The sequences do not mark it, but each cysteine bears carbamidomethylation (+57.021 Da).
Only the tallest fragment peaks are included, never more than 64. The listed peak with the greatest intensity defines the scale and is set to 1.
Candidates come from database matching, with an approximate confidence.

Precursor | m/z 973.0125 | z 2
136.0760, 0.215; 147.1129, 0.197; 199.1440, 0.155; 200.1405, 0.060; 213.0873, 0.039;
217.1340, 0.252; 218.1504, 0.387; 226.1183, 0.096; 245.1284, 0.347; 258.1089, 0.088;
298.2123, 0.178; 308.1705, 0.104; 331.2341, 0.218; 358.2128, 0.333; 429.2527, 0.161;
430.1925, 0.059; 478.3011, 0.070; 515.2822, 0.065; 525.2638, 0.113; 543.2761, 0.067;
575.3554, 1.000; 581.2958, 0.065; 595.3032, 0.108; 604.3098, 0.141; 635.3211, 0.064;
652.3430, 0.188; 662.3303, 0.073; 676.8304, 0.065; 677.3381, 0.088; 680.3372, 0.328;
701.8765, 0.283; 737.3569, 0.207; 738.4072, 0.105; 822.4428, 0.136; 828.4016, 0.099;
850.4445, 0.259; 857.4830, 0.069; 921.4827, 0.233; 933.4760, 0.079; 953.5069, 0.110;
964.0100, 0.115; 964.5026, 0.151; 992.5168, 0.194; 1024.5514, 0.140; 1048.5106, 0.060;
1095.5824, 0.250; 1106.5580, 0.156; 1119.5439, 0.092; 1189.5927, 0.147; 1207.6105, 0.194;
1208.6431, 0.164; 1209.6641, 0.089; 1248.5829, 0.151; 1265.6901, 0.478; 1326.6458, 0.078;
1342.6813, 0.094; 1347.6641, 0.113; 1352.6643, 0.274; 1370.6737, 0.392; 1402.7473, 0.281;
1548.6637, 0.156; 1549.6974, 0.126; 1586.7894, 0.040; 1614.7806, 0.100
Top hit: ATAEGLHGLAANTYPFLAK [very strong, 99%]
PTMs: none
Monoisotopic mass: 1944.0105 Da
Mass error: -0.0 ppm
Backbone bonds with an ion: 14 of 18
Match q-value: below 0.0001
Source protein: Membrane protein (FRAAL0925, Q0RS74)
Residues: 36-54
Organism: Frankia alni
Observed mass: 1944.010 Da
Annotated peaks:
- y1, 147.1129
- y2, 218.1504
- y3, 331.2341
- y4, 478.3011
- y5, 575.3554
- y8, 953.5069
- y9, 1024.5514
- y10, 1095.5824
- y12, 1265.6901
- y13, 1402.7473
- y13++, 701.8765
- b5, 430.1925
- b6, 543.2761
- b7, 680.3372
- b8, 737.3569
- b9, 850.4445
- b10, 921.4827
- b11, 992.5168
- b12, 1106.5580
- b13, 1207.6105
- b13++, 604.3098
- b14, 1370.6737
- b16, 1614.7806
- y2-H2O, 200.1405
- y7-NH3, 822.4428
- b3-H2O, 226.1183
- b6-H2O, 525.2638
- b7-H2O, 662.3303
- b13-H2O, 1189.5927
- b13-H2O++, 595.3032
- b14-H2O, 1352.6643
- b14-H2O++, 676.8304
- a6, 515.2822
- a7, 652.3430
- a14, 1342.6813
- a16, 1586.7894
- p-H2O++, 964.0100
- p-NH3++, 964.5026
- PF-CO internal, 217.1340
- PF internal, 245.1284
- AEG internal, 258.1089
- GLH internal, 308.1705
- PFL internal, 358.2128
- PFLA internal, 429.2527
- imm Y, 136.0760
- b14-H2O++ isotope, 677.3381

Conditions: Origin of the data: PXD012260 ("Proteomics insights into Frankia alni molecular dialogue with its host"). The sample material stems from Frankia alni ACN14a. Recorded for this sample: strain: ACN14a. Protease used: trypsin. Measurements were performed with Q Exactive as the instrument.